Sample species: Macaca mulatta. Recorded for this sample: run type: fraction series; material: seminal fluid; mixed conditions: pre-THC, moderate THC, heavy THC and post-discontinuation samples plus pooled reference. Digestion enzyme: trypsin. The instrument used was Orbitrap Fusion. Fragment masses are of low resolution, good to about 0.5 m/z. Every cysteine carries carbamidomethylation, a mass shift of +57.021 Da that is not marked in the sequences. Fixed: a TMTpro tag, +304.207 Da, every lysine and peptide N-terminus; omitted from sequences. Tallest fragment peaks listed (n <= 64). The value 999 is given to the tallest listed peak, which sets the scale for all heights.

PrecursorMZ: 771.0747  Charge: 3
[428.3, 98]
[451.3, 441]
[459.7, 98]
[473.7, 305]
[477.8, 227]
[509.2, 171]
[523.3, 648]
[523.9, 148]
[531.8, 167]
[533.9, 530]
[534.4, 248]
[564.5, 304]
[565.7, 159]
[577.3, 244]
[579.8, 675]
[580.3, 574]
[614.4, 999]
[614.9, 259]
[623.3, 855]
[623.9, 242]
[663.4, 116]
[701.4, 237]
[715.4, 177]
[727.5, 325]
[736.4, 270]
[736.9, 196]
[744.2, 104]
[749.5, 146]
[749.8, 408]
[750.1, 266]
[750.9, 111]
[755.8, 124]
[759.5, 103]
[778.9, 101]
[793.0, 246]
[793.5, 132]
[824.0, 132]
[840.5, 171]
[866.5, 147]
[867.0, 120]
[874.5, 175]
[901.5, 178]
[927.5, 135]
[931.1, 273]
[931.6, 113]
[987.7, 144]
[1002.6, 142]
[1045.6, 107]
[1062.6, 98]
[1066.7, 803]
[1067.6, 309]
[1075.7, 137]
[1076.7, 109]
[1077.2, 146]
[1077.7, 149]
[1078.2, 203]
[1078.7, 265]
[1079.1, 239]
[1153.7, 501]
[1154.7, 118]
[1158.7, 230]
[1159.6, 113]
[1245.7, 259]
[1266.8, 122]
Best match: CLHACVISPEIM(+15.99)EK (very strong)
Mods: oxidation on M12; Chemical formula: C87[13C]14H169N21[15N]4O29S3; Measured neutral mass: 2310.202 Da; Order taken from the database: C1-H3, A4-C5, P9-E10
Assigned peaks: 451.3 -> y1+, 580.3 -> y2+, 727.5 -> y3+, 840.5 -> y4+, 1066.7 -> y6+, 533.9 -> y6++, 1153.7 -> y7+, 577.3 -> y7++, 1266.8 -> y8+, 715.4 -> b3+, 473.7 -> b5++, 1045.6 -> b6+, 523.3 -> b6++, 1158.7 -> b7+, 579.8 -> b7++, 1245.7 -> b8+, 623.3 -> b8++, 736.4 -> b10++, 793.0 -> b11++, 866.5 -> b12++, 931.1 -> b13++, 614.4 -> b8-H2O++, 1067.6 -> y6+ M+1, 1154.7 -> y7+ M+1, 1159.6 -> b7+ M+1